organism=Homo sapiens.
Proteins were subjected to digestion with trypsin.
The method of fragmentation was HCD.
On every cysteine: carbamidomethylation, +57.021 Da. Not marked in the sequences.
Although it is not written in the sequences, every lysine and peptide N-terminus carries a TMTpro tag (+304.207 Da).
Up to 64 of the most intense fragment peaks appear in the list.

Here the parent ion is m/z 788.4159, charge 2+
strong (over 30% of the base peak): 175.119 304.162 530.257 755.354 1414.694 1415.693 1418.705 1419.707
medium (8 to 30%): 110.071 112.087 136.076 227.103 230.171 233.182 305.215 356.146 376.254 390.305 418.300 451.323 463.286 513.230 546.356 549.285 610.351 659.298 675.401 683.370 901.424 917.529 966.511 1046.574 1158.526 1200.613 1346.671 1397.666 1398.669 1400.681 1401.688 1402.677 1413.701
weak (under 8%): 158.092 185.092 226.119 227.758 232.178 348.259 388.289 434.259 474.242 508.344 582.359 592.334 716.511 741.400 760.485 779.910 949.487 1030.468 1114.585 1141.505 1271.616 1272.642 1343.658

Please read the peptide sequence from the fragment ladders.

Precursor at m/z 788.4159 and 2+, hence neutral mass 1574.817 Da.

With water plus a proton (19.018) as the starting point, the y ladder from the C-terminus reads:
y1 175.119: +156.101 = R
y2 304.162: +129.043 = E
y4 530.257: +226.095 = possibly E + P (order not shown)
y5 659.298: +129.041 = E
y7 901.424: +242.126 = possibly E + L/I (order not shown)
y8 1030.468: +129.044 = E
y9 1158.526: +128.058 = Q
Beyond the last y ion, up to the whole peptide (MH+): 417.30 = L/I with the terminal +304.21

b ions read from the N-terminal end; the starting point is a proton (1.007):
b1 418.300: +417.293 = L/I with the terminal +304.21
b2 546.356: +128.056 = Q
b3 675.401: +129.045 = E
b5 917.529: +242.128 = possibly E + L/I (order not shown)
b6 1046.574: +129.045 = E

These singly charged ions give only part of the sequence: LQE<242.128>E<226.095>ER. Any L could be I.

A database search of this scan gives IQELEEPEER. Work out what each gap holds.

242.128 = LE (calculated 242.127)
226.095 = PE (calculated 226.095)
Calculated mass 1574.811 Da; observed 1574.817 Da.

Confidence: 99%
Identified fragments: imm R-NH3 (112.087); y1-NH3+ (158.092); y1+ (175.119); y2+ (304.162); whole tag (305.215); EEP internal (356.146); a1+ (390.305); b1+ (418.300); y4-NH3+ (513.230); y4+ (530.257); b2+ (546.356); y5+ (659.298); b3+ (675.401); y7+ (901.424); b5+ (917.529); y8+ (1030.468); b6+ (1046.574); y9-NH3+ (1141.505); y9+ (1158.526); b9+ (1401.688)